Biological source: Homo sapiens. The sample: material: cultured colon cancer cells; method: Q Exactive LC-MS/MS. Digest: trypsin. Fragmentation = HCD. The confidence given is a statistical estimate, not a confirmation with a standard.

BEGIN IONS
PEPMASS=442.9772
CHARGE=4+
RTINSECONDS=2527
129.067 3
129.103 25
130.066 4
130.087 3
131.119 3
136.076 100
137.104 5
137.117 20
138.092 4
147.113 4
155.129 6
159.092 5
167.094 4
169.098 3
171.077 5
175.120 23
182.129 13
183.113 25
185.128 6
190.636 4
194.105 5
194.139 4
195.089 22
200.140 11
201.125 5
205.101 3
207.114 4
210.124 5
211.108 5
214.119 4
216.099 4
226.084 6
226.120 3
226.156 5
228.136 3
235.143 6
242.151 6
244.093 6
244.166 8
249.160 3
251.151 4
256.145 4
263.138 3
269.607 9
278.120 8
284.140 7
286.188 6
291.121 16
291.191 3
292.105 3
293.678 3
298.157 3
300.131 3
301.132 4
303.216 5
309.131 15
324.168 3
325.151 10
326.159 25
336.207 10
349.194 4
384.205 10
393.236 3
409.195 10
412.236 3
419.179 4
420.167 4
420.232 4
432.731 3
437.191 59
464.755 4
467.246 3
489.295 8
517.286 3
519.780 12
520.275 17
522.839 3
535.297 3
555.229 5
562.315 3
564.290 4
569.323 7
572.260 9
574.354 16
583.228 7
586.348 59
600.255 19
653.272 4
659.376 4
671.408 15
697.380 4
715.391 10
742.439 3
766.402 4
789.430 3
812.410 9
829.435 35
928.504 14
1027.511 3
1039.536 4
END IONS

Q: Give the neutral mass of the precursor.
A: M = (m/z − 1.00728) × 4 = 1767.880 Da.

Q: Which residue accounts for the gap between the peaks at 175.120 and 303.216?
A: The gap amounts to 128.096; the matching residue is lysine (K) at residue mass 128.095.

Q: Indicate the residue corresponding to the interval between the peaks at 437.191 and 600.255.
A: A difference of 163.064 is observed; it matches tyrosine (Y), residue mass 163.063.

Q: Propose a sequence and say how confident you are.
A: HGNQYIQVNEPWKR (confident, 99%)

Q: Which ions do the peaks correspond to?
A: immonium Y = 136.076; immonium W = 159.092; a2 = 167.094; y1 = 175.120; b2 = 195.089; int QV-CO = 200.140; int VN = 214.119; int NE-CO = 216.099; int NE-H2O = 226.084; int QV = 228.136; int IQ = 242.151; int NE = 244.093; int PW-CO = 256.145; int PW = 284.140; y2-NH3 = 286.188; b3-H2O = 291.121; b3-NH3 = 292.105; y4++ = 293.678; int GNQ = 300.131; y2 = 303.216; b3 = 309.131; y5-H2O++ = 349.194; a4 = 409.195; int PWK = 412.236; b4-H2O = 419.179; b4-NH3 = 420.167; b4 = 437.191; y7++ = 464.755; y3 = 489.295; y8-H2O++ = 519.780; y8-NH3++ = 520.275; y4-NH3 = 569.323; a5 = 572.260; b5-NH3 = 583.228; y4 = 586.348; b5 = 600.255; y5-H2O = 697.380; y5 = 715.391; y6-NH3 = 812.410; y6 = 829.435; y7 = 928.504; y8-NH3 = 1039.536

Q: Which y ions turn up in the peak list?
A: y1, y2, y3, y4, y5, y6 and y7.

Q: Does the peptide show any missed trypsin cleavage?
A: The chain stayed uncut after K13, which makes 1.

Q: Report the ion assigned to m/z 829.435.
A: m/z 829.435 represents y6, namely the last 6 residues (NEPWKR), charge 1+.